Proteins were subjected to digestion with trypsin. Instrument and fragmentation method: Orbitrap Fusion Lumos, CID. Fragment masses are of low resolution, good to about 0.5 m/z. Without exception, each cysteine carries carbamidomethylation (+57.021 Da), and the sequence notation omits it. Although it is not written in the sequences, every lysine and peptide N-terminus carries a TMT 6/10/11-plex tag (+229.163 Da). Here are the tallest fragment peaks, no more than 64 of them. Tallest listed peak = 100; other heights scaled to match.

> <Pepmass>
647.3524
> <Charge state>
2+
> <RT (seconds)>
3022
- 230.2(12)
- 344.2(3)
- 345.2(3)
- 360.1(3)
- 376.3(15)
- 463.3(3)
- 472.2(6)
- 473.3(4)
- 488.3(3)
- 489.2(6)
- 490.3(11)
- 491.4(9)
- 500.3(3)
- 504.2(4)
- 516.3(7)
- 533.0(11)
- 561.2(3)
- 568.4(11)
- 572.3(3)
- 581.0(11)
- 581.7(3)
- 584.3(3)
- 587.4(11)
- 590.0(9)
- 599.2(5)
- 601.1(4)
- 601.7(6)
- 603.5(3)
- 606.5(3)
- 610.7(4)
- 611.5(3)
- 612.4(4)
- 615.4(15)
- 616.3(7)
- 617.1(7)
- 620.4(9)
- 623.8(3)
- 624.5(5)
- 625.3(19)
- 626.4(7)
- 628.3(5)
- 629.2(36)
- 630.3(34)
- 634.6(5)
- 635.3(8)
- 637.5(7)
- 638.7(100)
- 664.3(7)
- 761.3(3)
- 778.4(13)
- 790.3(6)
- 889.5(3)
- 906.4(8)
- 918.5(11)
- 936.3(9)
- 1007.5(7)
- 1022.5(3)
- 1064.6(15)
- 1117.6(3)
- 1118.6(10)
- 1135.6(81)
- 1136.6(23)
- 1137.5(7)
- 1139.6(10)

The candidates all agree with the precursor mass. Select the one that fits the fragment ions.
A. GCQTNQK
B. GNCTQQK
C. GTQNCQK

C = GTQNCQK. Matched b and y fragment ions: 6 for A, 6 for B and 10 for C.

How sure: very high
Peak annotations: y1 376.3 | a3 488.3 | b3 516.3 | b4-H2O 612.4 | precursor-H2O 2+ 638.7 | y3 664.3 | y4-NH3 761.3 | y4 778.4 | b5 790.3 | y5-NH3 889.5 | y5 906.4 | b6 918.5 | y6 1007.5